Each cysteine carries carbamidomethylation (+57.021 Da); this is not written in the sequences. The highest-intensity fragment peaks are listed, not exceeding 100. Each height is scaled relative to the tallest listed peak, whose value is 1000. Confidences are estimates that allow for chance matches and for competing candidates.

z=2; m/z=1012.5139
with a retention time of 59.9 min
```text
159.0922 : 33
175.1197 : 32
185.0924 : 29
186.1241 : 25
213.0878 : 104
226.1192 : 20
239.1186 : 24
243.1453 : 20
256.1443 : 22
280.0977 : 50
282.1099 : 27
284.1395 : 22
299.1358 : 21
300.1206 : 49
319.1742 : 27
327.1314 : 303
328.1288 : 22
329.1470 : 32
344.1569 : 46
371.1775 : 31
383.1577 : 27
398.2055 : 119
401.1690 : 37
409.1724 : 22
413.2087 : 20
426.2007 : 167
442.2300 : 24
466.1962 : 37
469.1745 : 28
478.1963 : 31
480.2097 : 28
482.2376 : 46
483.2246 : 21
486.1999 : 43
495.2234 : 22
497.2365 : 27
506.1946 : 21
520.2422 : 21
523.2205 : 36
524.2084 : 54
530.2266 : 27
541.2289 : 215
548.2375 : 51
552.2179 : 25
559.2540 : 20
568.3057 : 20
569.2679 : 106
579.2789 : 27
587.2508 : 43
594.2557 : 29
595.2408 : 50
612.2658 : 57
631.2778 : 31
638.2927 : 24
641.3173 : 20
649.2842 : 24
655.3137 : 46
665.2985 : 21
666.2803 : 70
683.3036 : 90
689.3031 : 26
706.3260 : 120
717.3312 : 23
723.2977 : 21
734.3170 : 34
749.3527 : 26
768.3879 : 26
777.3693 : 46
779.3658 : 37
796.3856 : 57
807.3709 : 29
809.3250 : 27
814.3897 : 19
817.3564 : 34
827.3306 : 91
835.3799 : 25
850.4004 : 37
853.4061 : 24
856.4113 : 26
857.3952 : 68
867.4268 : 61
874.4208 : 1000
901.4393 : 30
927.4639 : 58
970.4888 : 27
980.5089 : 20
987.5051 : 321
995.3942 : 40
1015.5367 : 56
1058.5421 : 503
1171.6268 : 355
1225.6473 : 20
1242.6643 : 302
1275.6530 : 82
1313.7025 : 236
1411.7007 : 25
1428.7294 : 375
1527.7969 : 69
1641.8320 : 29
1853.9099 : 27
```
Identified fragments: y1 +R at 175.1197, y3 +SG at 319.1742, y4 +Y at 482.2376, y5 +S at 569.2679, y6 +H at 706.3260, y7 +A at 777.3693, y8 +P at 874.4208, y9 +L at 987.5051, y10 +A at 1058.5421, y11 +L at 1171.6268, y12 +A at 1242.6643, y13 +A at 1313.7025, y14 +D at 1428.7294, y15 +V at 1527.7969, y16 +N at 1641.8320, y18 +PD at 1853.9099, y18²⁺ at 927.4639, b5 at 497.2365, b9 at 853.4061, y6-NH3 at 689.3031, y8-H2O at 856.4113, y8-NH3 at 857.3952, y12-NH3 at 1225.6473, y14-NH3 at 1411.7007, b5-NH3 at 480.2097, b6-NH3 at 579.2789, int. PD-CO at 185.0924, int. PD at 213.0878, int. PDN at 327.1314, int. DNV at 329.1470, int. PDNV at 426.2007, int. PDNVD at 541.2289, int. PDNVDA at 612.2658
Putative peptide: GIPDNVDAALALPAHSYSGR - 99%
PTMs: none; Calculated mass: 2023.0123 Da; Precursor mass error: +0.5 ppm; Share of listed intensity explained: 67%; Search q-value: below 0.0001; Species: Zalophus californianus; Residues the ladder does not order: G1-I2, P3-D4, S18-G19

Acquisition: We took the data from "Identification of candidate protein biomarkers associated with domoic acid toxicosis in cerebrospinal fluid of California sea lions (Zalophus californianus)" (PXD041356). Organism: Zalophus californianus. The protease here was trypsin. Instrument = Orbitrap Fusion Lumos.